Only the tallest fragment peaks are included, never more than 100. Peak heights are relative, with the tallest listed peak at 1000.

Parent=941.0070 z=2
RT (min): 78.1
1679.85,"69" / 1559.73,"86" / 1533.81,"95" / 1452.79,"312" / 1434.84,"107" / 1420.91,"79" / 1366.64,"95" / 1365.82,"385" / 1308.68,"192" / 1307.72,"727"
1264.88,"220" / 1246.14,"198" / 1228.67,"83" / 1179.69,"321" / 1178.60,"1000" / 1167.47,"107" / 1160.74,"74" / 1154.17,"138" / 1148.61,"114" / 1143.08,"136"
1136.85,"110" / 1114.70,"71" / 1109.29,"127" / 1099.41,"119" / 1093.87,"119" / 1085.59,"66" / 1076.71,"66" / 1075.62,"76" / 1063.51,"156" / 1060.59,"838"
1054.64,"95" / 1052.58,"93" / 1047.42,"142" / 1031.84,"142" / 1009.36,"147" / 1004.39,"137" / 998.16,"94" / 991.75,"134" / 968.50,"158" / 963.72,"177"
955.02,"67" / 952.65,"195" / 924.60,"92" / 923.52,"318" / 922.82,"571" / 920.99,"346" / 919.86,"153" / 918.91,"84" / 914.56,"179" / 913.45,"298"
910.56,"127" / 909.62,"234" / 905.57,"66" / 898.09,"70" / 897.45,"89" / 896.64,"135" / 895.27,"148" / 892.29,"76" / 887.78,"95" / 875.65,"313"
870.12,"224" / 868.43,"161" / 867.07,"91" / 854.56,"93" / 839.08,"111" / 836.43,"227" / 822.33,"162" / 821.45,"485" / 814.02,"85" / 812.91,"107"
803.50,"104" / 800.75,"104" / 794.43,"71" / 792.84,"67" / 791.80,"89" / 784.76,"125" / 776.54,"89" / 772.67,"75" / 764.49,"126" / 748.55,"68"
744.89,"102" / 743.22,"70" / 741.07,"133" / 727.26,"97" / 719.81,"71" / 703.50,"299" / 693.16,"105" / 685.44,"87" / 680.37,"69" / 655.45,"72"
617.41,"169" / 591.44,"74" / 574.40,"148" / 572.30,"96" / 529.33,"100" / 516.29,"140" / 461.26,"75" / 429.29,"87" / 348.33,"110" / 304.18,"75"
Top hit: ISFIIEPLFGFTSPEAI - firm
Modifications: none; Precursor error: +1.2 ppm; Share of listed intensity explained: 43%; Backbone bonds with an ion: 10 of 16; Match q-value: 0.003; Measured neutral mass: 1879.999 Da
Annotated peaks:
429.29  y4
516.29  y5 +S
617.41  y6 +T
764.49  y7 +F
821.45  y8 +G
968.50  y9 +F
1178.60  y11 +PL
1307.72  y12 +E
1420.91  y13 +I
1533.81  y14 +I
348.33  b3 +ISF
461.26  b4 +I
574.40  b5 +I
703.50  b6 +E
913.45  b8 +PL
1060.59  b9 +F
1264.88  b11 +GF
1365.82  b12 +T
1452.79  b13 +S
1160.74  y11-H2O
685.44  b6-H2O
1434.84  b13-H2O
822.33  y8 M+1
914.56  b8 M+1
1179.69  y11 M+1
1308.68  y12 M+1
1366.64  b12 M+1

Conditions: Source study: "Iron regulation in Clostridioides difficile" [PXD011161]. The sample derives from Clostridioides difficile 050-P50-2011. Experimental condition: material: cells (cytoplasmic proteome); genotype: wild type; treatment: high iron; dose: 15 µM iron; time: exponential growth phase; medium: Clostridium difficile minimal medium (CDMM). Enzymatic digestion was performed using trypsin. Instrument used: LTQ Orbitrap Elite. Fragmentation used: CID. Low-resolution MS/MS; allow 0.5 m/z on fragment masses.